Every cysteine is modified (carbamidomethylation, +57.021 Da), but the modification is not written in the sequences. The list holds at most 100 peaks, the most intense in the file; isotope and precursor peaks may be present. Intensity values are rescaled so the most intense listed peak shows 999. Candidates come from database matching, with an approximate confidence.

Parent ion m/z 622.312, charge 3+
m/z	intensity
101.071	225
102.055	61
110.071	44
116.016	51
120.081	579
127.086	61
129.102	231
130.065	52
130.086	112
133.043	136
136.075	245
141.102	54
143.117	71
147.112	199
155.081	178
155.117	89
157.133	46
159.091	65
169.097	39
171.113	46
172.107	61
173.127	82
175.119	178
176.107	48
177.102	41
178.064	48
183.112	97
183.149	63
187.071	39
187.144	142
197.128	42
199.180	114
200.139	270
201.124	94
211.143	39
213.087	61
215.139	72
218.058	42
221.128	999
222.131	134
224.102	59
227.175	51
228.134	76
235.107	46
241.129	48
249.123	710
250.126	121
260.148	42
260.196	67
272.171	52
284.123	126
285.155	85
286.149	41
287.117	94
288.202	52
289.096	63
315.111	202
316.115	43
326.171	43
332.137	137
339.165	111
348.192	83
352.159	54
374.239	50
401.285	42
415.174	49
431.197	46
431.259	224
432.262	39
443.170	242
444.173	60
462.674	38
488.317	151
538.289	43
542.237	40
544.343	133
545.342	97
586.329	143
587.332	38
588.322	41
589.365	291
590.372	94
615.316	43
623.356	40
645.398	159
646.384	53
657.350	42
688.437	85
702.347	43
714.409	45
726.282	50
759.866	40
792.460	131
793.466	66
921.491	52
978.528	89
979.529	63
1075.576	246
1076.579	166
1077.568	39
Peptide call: TFVPGCQPGEFTLGNIK [99%]
Mods: only the fixed ones
Formula: C84H129N21O25S
Calculated monoisotopic mass: 1863.9189 Da
Matched intensity: 54%
Organism: Homo sapiens
Interpreted peaks: 147.11 is y1, 260.20 is y2, 374.24 is y3, 431.26 is y4, 544.34 is y5, 645.40 is y6, 792.46 is y7, 921.49 is y8, 978.53 is y9, 1075.58 is y10, 538.29 is y10++, 249.12 is b2, 348.19 is b3, 129.10 is y1-H2O, 130.09 is y1-NH3, 221.13 is a2, 284.12 is PGE internal, 285.16 is LGN internal, 315.11 is PGC internal, 443.17 is PGCQ internal, 101.07 is immonium Q, 102.06 is immonium E, 120.08 is immonium F, 133.04 is immonium C(cam), 222.13 is a2 isotope, 250.13 is b2 isotope, 316.12 is PGC internal isotope, 432.26 is y4 isotope, 444.17 is PGCQ internal isotope, 545.34 is y5 isotope, 793.47 is y7 isotope, 979.53 is y9 isotope, 1076.58 is y10 isotope

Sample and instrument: Species in the dataset: Mycobacterium tuberculosis and Homo sapiens. Enzyme used for proteolysis: trypsin. The measurements used Q Exactive as the mass spectrometer and HCD for fragmentation.